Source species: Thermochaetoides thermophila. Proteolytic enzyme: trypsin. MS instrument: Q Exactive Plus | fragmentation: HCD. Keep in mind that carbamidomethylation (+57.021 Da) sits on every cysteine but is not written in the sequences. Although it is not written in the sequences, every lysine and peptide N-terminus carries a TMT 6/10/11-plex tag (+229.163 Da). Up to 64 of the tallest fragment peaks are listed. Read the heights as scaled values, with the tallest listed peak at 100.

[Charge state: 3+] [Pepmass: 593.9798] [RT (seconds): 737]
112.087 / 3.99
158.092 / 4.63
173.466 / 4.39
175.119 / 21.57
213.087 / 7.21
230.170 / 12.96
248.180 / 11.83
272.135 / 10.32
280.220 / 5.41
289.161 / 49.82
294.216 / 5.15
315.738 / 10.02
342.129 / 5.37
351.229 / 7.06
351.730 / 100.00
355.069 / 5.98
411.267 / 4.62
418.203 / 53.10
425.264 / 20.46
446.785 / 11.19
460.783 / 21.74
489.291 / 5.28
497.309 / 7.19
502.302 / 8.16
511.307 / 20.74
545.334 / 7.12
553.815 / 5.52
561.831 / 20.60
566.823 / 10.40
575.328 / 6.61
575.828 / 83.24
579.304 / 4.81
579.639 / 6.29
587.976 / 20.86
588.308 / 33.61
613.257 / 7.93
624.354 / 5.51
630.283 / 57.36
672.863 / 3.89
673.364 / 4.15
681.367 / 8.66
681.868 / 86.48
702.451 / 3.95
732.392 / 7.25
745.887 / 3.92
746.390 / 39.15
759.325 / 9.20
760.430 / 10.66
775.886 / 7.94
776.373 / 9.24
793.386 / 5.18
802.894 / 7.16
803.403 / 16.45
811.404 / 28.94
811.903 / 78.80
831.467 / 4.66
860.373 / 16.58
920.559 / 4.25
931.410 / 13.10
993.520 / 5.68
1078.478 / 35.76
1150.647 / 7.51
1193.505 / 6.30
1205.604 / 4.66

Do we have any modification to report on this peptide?
None.

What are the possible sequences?
KDFATEPDENR 99%

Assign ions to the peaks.
immonium R-NH3 = 112.087, y1-NH3 = 158.092, y1 = 175.119, PD internal = 213.087, cleaved tag = 230.170, y2-NH3 = 272.135, y2 = 289.161, b1++ = 294.216, EPD internal = 342.129, b2++ = 351.730, y3 = 418.203, b3++ = 425.264, b4++ = 460.783, b5-H2O++ = 502.302, b5++ = 511.307, b6-H2O++ = 566.823, b6++ = 575.828, prec-H2O+++ = 587.976, prec-NH3+++ = 588.308, y5-NH3 = 613.257, b7++ = 624.354, y5 = 630.283, b8-H2O++ = 672.863, b8-H2O++ isotope = 673.364, b8++ = 681.868, b2 = 702.451, b9++ = 746.390, y6 = 759.325, b10++ = 803.403, y7 = 860.373, b4 = 920.559, y8 = 931.410, y9 = 1078.478, b6 = 1150.647, y10 = 1193.505

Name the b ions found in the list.
b1, b2, b3, b4, b5, b6, b7, b8, b9 and b10.

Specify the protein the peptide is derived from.
General negative regulator of transcription subunit 1 (CTHT_0042750, G0SAL9, Chaetomium thermophilum), residues 1236 to 1246.